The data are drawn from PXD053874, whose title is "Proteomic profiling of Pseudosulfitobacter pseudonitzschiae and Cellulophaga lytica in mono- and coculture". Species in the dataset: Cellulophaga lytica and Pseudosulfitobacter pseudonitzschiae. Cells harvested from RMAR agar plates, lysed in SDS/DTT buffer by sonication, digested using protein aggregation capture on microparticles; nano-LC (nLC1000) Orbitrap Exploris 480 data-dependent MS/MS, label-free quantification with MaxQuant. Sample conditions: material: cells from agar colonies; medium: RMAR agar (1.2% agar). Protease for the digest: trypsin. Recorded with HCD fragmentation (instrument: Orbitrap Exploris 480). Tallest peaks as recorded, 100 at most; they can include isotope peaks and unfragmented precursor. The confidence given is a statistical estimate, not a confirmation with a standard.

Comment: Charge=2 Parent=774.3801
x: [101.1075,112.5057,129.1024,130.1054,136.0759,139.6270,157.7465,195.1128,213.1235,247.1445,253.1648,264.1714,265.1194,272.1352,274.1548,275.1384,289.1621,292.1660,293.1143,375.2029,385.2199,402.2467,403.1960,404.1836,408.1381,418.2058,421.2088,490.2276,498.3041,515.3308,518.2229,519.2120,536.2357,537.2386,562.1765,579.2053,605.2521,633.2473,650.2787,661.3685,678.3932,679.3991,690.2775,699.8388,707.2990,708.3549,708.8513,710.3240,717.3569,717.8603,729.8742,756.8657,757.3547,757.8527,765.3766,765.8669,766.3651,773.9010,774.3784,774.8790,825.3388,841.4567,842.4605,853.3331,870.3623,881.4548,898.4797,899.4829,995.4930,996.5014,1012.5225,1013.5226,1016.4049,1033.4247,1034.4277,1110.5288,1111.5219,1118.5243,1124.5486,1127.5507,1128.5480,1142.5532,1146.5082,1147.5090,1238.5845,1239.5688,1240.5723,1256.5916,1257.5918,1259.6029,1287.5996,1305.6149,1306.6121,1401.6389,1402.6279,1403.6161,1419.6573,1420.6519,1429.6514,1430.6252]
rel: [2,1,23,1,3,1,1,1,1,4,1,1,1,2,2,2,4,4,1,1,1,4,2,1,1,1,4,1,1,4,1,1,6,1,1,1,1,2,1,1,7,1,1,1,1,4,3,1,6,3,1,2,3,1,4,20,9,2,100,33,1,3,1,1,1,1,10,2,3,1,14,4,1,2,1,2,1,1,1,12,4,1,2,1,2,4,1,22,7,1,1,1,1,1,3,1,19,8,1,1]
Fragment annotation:
y2: 289.1621
y3: 402.2467
y4: 515.3308
y5: 678.3932
y6: 841.4567
y7: 898.4797
y8: 1012.5225
y9: 1127.5507
y10: 1256.5916
y11: 1419.6573
b2: 292.1660
b3: 421.2088
b4: 536.2357
b5: 650.2787
b6: 707.2990
b7: 870.3623
b8: 1033.4247
b9: 1146.5082
b10: 1259.6029
b11²⁺: 708.3549
y2-NH3: 272.1352
y3-NH3: 385.2199
y4-NH3: 498.3041
y5-NH3: 661.3685
y7-NH3: 881.4548
y8-NH3: 995.4930
y9-NH3: 1110.5288
y10-H2O: 1238.5845
y10-NH3: 1239.5688
y11-H2O: 1401.6389
y11-NH3: 1402.6279
b2-H2O: 274.1548
b2-NH3: 275.1384
b3-H2O: 403.1960
b3-NH3: 404.1836
b4-H2O: 518.2229
b4-NH3: 519.2120
b5-NH3: 633.2473
b6-NH3: 690.2775
b7-NH3: 853.3331
b8-NH3: 1016.4049
b11-NH3²⁺: 699.8388
a1: 101.1075
a2: 264.1714
prec-H2O²⁺: 765.3766
prec-NH3²⁺: 765.8669
prec²⁺: 774.3784
internal YE-CO: 265.1194
internal YE: 293.1143
internal YED: 408.1381
imm Y: 136.0759
b4 iso1: 537.2386
y5 iso1: 679.3991
b11²⁺ iso1: 708.8513
prec-NH3²⁺ iso1: 766.3651
prec²⁺ iso1: 774.8790
y6 iso1: 842.4605
y7 iso1: 899.4829
y8-NH3 iso1: 996.5014
y8 iso1: 1013.5226
b8 iso1: 1034.4277
y9 iso1: 1128.5480
b9 iso1: 1147.5090
y10-NH3 iso1: 1240.5723
y10 iso1: 1257.5918
y11 iso1: 1420.6519
Suggested sequence: KYEDNGYYIIRN [99%]
Modifications: none
Formula: C70H102N18O22
Calculated mass: 1546.7416 Da
Mass error: +2.6 ppm
Intensity explained: 86%
Protein: Outer membrane lipoprotein carrier protein LolA (Celly_3035, F0RDB0)
Organism: Cellulophaga lytica
Measured neutral mass: 1546.746 Da